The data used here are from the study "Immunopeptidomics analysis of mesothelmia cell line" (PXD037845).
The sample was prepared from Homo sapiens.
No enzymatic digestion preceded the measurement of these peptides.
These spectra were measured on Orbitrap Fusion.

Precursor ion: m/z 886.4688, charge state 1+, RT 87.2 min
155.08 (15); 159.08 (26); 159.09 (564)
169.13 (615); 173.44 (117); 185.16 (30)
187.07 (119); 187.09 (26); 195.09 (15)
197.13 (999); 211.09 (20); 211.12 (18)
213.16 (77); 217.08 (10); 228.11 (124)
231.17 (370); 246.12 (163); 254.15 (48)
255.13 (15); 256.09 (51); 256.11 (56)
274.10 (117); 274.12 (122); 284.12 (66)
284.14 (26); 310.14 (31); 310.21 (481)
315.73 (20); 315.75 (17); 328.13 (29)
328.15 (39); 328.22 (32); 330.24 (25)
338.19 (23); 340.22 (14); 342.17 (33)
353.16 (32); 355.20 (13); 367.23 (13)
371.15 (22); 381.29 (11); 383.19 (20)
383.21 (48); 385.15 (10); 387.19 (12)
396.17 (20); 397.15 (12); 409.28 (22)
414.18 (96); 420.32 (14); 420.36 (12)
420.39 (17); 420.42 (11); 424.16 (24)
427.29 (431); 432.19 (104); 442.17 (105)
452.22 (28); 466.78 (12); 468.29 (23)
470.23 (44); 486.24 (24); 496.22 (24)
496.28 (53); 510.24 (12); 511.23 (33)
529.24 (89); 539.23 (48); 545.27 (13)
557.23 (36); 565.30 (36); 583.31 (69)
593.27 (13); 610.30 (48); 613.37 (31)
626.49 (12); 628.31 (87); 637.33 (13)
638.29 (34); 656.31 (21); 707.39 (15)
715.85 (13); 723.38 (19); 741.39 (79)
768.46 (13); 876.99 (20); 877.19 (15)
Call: GESWPVLV [0.99]
PTMs: none
Chemical formula: C42H63N9O12
Monoisotopic mass: 885.4596 Da
Error: +2.1 ppm
Intensity explained: 42%
Bond coverage: 5 of 7
From protein: Lysine-specific demethylase 3A (KDM3A, Q9Y4C1)
Species: Homo sapiens
Measured neutral mass: 885.462 Da
Residues the ladder does not order: G1-E2, L7-V8
Assigned peaks: 231.17 y2, 330.24 y3, 427.29 y4, 613.37 y5, 187.07 b2, 274.10 b3, 557.23 b5, 656.31 b6, 213.16 y2-H2O, 409.28 y4-H2O, 442.17 b4-H2O, 539.23 b5-H2O, 638.29 b6-H2O, 159.08 a2, 529.24 a5, 628.31 a6, 310.21 int. PVL, 383.21 int. WPV, 159.09 Imm-W